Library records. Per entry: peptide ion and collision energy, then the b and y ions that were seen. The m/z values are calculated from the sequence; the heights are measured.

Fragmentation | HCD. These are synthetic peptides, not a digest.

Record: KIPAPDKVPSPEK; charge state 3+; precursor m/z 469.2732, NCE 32
(147.113, 125) <y1>
(242.186, 140) <b2>
(276.155, 31) <y2>
(279.150, 172) <y5²⁺>
(373.208, 562) <y3>
(392.732, 31) <y7²⁺>
(410.276, 47) <b4>
(450.245, 16) <y8²⁺>
(460.240, 125) <y4>
(498.772, 827) <y9²⁺>
(534.290, 203) <y10²⁺>
(557.293, 999) <y5>
(582.817, 375) <y11²⁺>
(622.356, 62) <b6>
(639.359, 47) <y12²⁺>
(656.361, 156) <y6>
(750.451, 78) <b7>
(784.456, 78) <y7>
(899.483, 62) <y8>
(996.536, 312) <y9>
(1067.573, 31) <y10>

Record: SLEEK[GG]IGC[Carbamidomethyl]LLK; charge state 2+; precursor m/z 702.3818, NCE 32
(147.113, 230) <y1>
(201.123, 480) <b2>
(260.197, 180) <y2>
(330.166, 160) <b3>
(373.281, 100) <y3>
(459.209, 80) <b4>
(473.281, 60) <y7²⁺>
(533.312, 130) <y4>
(537.802, 60) <y8²⁺>
(590.333, 999) <y5>
(602.324, 130) <y9²⁺>
(658.866, 60) <y10²⁺>
(701.346, 130) <b5>
(703.417, 739) <y6>
(814.430, 90) <b6>
(871.452, 20) <b7>
(945.555, 410) <y7>
(1031.483, 30) <b8>
(1074.598, 420) <y8>
(1144.567, 60) <b9>
(1203.640, 509) <y9>
(1257.651, 50) <b10>

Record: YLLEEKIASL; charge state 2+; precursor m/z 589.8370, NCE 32
(132.102, 170) <y1>
(219.134, 310) <y2>
(277.155, 999) <b2>
(290.171, 20) <y3>
(390.239, 80) <b3>
(403.255, 30) <y4>
(451.763, 30) <y8²⁺>
(519.281, 40) <b4>
(531.350, 190) <y5>
(648.324, 40) <b5>
(660.393, 280) <y6>
(776.419, 30) <b6>
(789.435, 330) <y7>
(889.503, 50) <b7>
(902.519, 430) <y8>
(960.540, 50) <b8>
(1015.603, 40) <y9>
(1047.572, 20) <b9>

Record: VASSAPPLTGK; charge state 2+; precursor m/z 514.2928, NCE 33
(147.113, 30) <y1>
(171.113, 250) <b2>
(204.134, 30) <y2>
(258.145, 40) <b3>
(305.182, 70) <y3>
(306.689, 130) <y6²⁺>
(345.177, 10) <b4>
(416.214, 10) <b5>
(418.266, 10) <y4>
(515.319, 150) <y5>
(612.372, 999) <y6>
(683.409, 140) <y7>
(770.441, 90) <y8>
(857.473, 310) <y9>
(928.510, 90) <y10>

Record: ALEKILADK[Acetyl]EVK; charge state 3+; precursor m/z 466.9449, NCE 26
(147.113, 120) <y1>
(185.128, 350) <b2>
(246.181, 150) <y2>
(273.168, 30) <y4²⁺>
(314.171, 30) <b3>
(330.682, 40) <y5²⁺>
(334.721, 20) <b6²⁺>
(366.200, 80) <y6²⁺>
(375.224, 50) <y3>
(422.742, 20) <y7²⁺>
(442.266, 80) <b4>
(479.284, 10) <y8²⁺>
(543.332, 280) <y9²⁺>
(545.329, 220) <y4>
(555.350, 310) <b5>
(607.853, 999) <y10²⁺>
(660.356, 509) <y5>
(664.395, 400) <y11²⁺>
(668.434, 140) <b6>
(731.393, 669) <y6>
(739.471, 30) <b7>
(844.477, 480) <y7>
(854.498, 20) <b8>
(957.562, 330) <y8>
(1085.656, 20) <y9>

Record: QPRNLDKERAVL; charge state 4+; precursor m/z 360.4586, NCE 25
(132.102, 999) <y1>
(226.119, 37) <b2>
(358.227, 222) <y6²⁺>
(403.555, 74) <b10³⁺>
(405.239, 74) <y10³⁺>
(415.740, 259) <y7²⁺>
(436.577, 481) <b11³⁺>
(437.589, 555) <y11³⁺>
(458.309, 148) <y4>
(472.282, 111) <y8²⁺>
(587.351, 407) <y5>
(715.446, 185) <y6>
(830.473, 111) <y7>